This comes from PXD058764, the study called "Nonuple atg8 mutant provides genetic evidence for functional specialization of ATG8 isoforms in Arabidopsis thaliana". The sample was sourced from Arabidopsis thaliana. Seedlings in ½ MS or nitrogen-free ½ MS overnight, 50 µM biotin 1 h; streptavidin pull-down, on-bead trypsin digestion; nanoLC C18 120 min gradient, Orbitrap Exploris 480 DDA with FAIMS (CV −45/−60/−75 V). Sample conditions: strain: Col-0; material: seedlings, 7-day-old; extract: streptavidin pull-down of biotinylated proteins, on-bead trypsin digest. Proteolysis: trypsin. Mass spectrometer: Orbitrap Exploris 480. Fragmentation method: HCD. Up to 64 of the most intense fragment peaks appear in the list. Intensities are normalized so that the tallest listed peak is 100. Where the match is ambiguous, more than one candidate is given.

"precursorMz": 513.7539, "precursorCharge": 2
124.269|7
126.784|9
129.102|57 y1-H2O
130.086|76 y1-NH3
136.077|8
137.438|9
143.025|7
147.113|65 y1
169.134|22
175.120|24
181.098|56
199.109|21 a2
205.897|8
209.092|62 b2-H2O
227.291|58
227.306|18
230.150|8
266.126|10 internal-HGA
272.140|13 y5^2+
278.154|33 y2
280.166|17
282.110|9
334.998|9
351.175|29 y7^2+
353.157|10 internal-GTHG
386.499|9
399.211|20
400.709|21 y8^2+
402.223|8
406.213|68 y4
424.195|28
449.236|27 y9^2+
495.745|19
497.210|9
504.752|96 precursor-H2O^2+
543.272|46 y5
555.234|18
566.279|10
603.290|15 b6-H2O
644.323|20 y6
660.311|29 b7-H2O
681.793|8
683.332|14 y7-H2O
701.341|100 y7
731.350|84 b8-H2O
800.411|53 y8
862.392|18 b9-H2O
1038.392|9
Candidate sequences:
  EPVGTHGAMK [99%]
Intensity explained: 70%; Backbone bonds with an ion: 8 of 9; Observed mass: 1025.493 Da